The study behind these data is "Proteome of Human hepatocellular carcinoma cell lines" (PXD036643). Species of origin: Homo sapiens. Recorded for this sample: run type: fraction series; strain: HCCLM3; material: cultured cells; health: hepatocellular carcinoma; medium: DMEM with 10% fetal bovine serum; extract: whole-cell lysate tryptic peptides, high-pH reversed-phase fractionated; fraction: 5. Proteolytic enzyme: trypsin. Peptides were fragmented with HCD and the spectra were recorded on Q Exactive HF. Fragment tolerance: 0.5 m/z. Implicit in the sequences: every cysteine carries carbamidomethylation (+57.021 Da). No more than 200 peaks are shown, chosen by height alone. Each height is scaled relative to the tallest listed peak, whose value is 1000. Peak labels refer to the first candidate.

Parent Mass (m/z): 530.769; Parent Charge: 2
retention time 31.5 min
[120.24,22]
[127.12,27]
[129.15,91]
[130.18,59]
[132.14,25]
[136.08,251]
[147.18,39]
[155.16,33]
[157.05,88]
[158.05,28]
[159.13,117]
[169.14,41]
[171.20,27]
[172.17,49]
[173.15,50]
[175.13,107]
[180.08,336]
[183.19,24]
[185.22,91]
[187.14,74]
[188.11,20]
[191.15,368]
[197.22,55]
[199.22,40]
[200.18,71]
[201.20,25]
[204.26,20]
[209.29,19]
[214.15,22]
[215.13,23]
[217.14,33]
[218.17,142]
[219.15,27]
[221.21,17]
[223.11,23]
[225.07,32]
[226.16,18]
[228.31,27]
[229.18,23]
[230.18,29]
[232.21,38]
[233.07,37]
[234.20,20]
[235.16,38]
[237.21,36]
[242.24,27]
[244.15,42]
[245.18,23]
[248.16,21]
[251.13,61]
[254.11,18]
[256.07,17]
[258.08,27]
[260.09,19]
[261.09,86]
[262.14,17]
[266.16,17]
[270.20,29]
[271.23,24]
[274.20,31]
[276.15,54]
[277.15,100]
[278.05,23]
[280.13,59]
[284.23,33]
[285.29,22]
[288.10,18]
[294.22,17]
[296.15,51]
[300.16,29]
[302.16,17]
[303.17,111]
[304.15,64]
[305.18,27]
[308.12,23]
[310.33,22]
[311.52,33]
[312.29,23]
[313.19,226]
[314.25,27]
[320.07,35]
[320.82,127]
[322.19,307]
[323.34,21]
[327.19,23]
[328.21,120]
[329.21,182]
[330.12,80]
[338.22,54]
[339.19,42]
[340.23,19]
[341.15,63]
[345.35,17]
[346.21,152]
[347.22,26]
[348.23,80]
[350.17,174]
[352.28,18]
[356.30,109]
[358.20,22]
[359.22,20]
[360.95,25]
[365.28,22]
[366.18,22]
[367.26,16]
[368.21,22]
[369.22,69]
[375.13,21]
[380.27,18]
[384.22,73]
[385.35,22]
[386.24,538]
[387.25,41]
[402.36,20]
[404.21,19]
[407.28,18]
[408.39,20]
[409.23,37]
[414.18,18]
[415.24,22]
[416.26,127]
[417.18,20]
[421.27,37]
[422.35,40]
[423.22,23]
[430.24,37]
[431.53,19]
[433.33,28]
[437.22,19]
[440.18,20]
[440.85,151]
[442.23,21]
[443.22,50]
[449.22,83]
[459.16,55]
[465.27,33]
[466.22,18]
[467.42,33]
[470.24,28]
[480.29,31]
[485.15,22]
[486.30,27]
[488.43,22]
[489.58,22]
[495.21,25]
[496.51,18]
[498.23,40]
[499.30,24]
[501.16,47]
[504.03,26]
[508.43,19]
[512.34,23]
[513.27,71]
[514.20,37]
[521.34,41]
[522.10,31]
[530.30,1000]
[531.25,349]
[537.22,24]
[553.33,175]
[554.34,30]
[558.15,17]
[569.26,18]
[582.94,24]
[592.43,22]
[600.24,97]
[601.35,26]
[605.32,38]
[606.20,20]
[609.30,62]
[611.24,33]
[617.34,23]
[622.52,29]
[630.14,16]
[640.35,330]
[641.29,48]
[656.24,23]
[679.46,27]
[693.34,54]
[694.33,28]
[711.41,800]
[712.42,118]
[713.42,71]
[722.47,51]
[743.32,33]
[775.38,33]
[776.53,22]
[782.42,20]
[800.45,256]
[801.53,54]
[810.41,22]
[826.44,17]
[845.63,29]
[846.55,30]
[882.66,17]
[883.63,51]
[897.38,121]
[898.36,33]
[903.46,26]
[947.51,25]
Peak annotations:
175.13,y1 +R
232.21,y2 +G
303.17,y3 +A
416.26,y4 +L
553.33,y5 +H
277.15,y5²⁺
640.35,y6 +S
320.82,y6²⁺
711.41,y7 +A
356.30,y7²⁺
897.38,y8 +W
449.22,y8²⁺
350.17,b2 +YW
421.27,b3 +A
157.05,y1-H2O
322.19,a2
159.13,W immonium
417.18,y4 M+1
554.34,y5 M+1
641.29,y6 M+1
712.42,y7 M+1
898.36,y8 M+1
Suggested sequence: YWASHLAGR - very strong, 99%
Modified residues: none
Formula: C49H69N15O12
Theoretical neutral mass: 1059.5250 Da
Share of listed intensity explained: 25%
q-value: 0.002
Taxon: Homo sapiens
Order not fixed by the main ion series: none